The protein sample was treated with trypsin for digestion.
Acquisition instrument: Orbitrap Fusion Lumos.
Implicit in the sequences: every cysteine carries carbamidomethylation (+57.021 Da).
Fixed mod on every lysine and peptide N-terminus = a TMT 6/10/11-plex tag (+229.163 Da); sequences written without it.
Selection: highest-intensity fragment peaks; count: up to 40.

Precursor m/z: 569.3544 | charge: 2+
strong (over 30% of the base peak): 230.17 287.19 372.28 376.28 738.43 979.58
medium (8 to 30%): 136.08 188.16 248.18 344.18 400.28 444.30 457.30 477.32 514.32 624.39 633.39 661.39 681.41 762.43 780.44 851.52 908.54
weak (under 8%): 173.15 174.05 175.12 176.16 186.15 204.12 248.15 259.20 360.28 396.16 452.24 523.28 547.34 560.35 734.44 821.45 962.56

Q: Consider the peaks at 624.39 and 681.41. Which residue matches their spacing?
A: The separation is 57.02, consistent with glycine (G) at residue mass 57.02.

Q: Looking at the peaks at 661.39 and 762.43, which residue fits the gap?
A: A difference of 101.04 is observed; it matches threonine (T), residue mass 101.05.

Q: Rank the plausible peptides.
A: GIGGFTK
ID confidence: 0.99

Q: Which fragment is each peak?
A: 230.17 whole tag, 259.20 a1+, 287.19 b1+, 372.28 a2+, 376.28 y1+, 400.28 b2+, 457.30 b3+, 477.32 y2+, 514.32 b4+, 560.35 parent-H2O++, 624.39 y3+, 633.39 a5+, 661.39 b5+, 681.41 y4+, 734.44 a6+, 738.43 y5+, 762.43 b6+, 851.52 y6+

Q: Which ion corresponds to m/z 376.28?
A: The signal at m/z 376.28 is annotated y1+: the last residue (K), charge 1+.

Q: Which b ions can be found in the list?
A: b1, b2, b3, b4, b5 and b6.

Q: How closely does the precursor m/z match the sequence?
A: Theoretical m/z = 569.3552, thus error = -1.5 ppm.

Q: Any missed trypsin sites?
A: Missed sites: 0.